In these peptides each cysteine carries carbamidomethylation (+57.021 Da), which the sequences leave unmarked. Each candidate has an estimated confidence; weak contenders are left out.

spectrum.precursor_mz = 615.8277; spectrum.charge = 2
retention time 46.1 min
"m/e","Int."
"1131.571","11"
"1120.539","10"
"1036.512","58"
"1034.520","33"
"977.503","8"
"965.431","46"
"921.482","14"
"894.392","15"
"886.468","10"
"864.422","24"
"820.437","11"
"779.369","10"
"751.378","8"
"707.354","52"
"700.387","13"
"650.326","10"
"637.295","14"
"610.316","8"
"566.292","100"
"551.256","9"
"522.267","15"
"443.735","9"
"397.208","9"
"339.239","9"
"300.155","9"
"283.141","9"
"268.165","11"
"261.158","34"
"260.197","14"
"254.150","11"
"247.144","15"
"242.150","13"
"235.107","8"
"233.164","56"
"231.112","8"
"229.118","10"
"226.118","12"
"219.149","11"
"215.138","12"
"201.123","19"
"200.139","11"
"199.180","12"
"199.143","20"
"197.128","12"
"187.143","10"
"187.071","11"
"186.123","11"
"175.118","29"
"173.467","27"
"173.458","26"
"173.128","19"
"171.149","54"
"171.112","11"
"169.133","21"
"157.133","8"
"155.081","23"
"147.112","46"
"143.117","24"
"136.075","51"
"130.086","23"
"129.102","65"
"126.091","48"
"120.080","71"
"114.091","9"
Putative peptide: VPGLNLDNFNK 0.99
Modifications: none | Calculated monoisotopic mass: 1229.6404 Da | Precursor mass error: +0.3 ppm | Bond coverage: 8 of 10 | Neutral mass: 1229.641 Da | Order not fixed by the main ion series: N5-L6, N8-F9
Fragment ions: 120.080 imm F, 129.102 y1-H2O, 130.086 y1-NH3, 147.112 y1, 169.133 a2, 197.128 b2, 254.150 b3, 261.158 y2, 268.165 int(PGL), 522.267 y4, 566.292 y10 2+, 610.316 int(PGLNLD), 637.295 y5, 864.422 y7, 977.503 y8, 1034.520 y9, 1131.571 y10

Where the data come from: Protease: trypsin. The mass spectrometer used was Orbitrap Fusion, with HCD as the fragmentation method.